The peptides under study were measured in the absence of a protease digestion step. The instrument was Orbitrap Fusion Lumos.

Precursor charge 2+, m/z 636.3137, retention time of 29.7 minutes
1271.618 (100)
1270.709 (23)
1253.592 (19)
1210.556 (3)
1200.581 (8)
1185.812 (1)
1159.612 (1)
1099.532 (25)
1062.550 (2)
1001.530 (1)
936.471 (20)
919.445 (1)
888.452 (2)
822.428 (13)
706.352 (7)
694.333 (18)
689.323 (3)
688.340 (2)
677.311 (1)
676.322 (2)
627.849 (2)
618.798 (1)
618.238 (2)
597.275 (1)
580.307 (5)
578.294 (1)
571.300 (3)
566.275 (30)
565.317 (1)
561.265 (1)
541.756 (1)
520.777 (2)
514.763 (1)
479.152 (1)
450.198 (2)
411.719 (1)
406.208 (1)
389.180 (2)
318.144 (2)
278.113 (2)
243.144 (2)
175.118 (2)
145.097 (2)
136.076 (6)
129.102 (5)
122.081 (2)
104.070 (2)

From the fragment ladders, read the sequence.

Precursor neutral mass is 1270.613 Da (m/z 636.3137, charge state 2+).

The y series is read from the C-terminus and starts from water plus a proton (19.018):
y1 175.118: +156.100 = R
y(n) 566.275: +391.157 = a gap, not read here
y(n) 694.333: +128.058 = Q
y(n) 822.428: +128.095 = K
y(n) 936.471: +114.043 = N
y(n) 1099.532: +163.061 = Y
y(n) 1200.581: +101.049 = T
Taking the last y ion from MH+ leaves 71.04 = A

b series, reading in from the N-terminus, initial value a proton (1.007):
b(n) 450.198: +449.191 = a gap, not read here
b(n) 578.294: +128.096 = K
b(n) 706.352: +128.058 = Q

That gives ATYNKQ{391.157}R; these steps do not settle the rest.

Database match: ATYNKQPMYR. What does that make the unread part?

PMY weighs 391.157, for the gap of 391.157.
Total: 1270.613 Da calculated, 1270.613 Da from the precursor.

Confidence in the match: 0.99
Peak labels:
  136.076 immonium Y
  145.097 a_2
  175.118 y_1
  243.144 internal-NK
  278.113 internal-YN
  318.144 b_3-18
  406.208 internal-YNK
  411.719 y_6^2
  450.198 b_4
  541.756 y_8-17^2
  561.265 b_5-17
  566.275 y_4
  578.294 b_5
  677.311 y_5-17
  688.340 b_6-18
  689.323 b_6-17
  694.333 y_5
  706.352 b_6
  822.428 y_6
  919.445 y_7-17
  936.471 y_7
  1099.532 y_8
  1200.581 y_9
  1271.618 precursor